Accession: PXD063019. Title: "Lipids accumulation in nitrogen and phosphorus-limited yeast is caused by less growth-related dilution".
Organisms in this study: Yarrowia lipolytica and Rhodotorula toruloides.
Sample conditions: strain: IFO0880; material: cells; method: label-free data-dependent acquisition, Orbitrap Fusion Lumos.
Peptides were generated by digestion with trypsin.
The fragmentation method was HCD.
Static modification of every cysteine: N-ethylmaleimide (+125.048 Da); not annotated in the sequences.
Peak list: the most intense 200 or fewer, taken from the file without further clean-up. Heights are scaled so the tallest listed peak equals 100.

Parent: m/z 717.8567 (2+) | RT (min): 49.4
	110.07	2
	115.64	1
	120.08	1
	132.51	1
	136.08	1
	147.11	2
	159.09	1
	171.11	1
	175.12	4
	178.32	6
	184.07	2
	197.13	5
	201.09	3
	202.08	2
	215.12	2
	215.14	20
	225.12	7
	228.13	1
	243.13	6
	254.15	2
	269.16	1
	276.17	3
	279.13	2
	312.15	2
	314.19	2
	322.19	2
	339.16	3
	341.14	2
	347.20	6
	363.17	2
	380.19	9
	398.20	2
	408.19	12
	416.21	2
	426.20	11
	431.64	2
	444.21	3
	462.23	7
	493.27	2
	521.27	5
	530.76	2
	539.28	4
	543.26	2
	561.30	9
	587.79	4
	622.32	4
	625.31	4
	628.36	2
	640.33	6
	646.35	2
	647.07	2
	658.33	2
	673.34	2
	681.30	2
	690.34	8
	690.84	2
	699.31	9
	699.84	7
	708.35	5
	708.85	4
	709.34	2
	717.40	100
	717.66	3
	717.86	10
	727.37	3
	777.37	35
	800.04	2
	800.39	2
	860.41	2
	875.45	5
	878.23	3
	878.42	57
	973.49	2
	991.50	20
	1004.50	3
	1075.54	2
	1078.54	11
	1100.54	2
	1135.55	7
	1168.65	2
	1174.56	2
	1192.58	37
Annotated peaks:
171.11  LG internal
175.12  y1
184.07  GGS-H2O internal
202.08  GGS internal
215.14  a2
225.12  b2-H2O
228.13  LGG internal
243.13  b2
276.17  y2
339.16  b4-H2O
347.20  y3
416.21  a5
426.20  b5-H2O
444.21  b5
462.23  y4
539.28  b6-H2O
561.30  y5
587.79  y12-H2O²⁺
640.33  b7-H2O
658.33  b7
690.34  y6
708.85  p-H2O²⁺
709.34  p-H2O²⁺ isotope
717.86  p²⁺
777.37  y7
860.41  y8-H2O
878.42  y8
973.49  b10
991.50  y9
1078.54  y10
1135.55  y11
1174.56  y12-H2O
1192.58  y12
Interpretation: ELGGSLTSEVDATR (prob. 0.99)
Modified residues: none | Elemental formula: C58H99N17O25 | Precursor mass error: -0.7 ppm | Matched intensity: 56% | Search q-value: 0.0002 | Order not shown by the fragments: E1-L2